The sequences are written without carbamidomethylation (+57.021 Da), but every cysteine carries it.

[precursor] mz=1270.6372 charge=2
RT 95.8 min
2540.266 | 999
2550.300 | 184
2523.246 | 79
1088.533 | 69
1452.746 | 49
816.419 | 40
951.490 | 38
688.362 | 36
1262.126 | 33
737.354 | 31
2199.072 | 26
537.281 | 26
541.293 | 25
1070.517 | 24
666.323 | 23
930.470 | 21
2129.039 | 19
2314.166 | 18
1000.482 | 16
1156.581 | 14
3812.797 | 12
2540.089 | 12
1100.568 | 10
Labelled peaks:
y4+	537.281
b5+	541.293
y5+	666.323
b6+	688.362
y6+	737.354
b7+	816.419
b8+	930.470
y8+	951.490
y17++	1000.482
b10-H2O+	1070.517
b10+	1088.533
y20++	1156.581
precursor-NH3++	1262.126
y12+	1452.746
y19+	2199.072
precursor+	2540.266
Suggested sequence: VELAQFQNSAPQYLTLAEGFWK
Estimated probability: 99%
Modifications: none; Chemical formula: C119H174N28O34; Precursor error: -5.9 ppm; Share of listed intensity explained: 82%; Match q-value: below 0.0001; Source protein: Complement component C7 (c7b, A0A8D0AH51); Observed mass: 2539.260 Da; Stretches of unproven order: V1-E2, A4-Q5, S9-A10, P11-L14, T15-L16, G19-K22

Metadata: The peptides result from digestion with trypsin. MS instrument: timsTOF Pro.